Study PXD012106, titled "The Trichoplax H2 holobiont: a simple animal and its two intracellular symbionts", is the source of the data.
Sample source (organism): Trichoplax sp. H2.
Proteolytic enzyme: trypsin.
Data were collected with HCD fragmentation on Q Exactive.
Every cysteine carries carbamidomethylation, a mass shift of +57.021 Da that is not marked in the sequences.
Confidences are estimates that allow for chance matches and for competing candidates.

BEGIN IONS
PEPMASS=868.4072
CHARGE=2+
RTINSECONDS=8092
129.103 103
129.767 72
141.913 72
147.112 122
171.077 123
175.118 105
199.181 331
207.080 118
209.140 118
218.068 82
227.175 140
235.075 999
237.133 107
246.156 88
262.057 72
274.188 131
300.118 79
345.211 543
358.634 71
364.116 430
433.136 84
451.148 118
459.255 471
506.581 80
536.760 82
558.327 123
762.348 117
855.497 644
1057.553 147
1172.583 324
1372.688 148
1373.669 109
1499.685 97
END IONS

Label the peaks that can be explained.
- 147.112: y1
- 345.211: y3
- 459.255: y4
- 558.327: y5
- 855.497: y8
- 1057.553: y10
- 1172.583: y11
- 1372.688: y13
- 235.075: b2
- 364.116: b3
- 451.148: b4
- 129.103: y1-H2O
- 171.077: b2-CH4SO
- 300.118: b3-CH4SO
- 433.136: b4-H2O
- 207.080: a2

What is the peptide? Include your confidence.
M[Oxidation]SESLDSDPTVVNPTK
Conf.: 0.99

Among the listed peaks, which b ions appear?
b2, b3 and b4.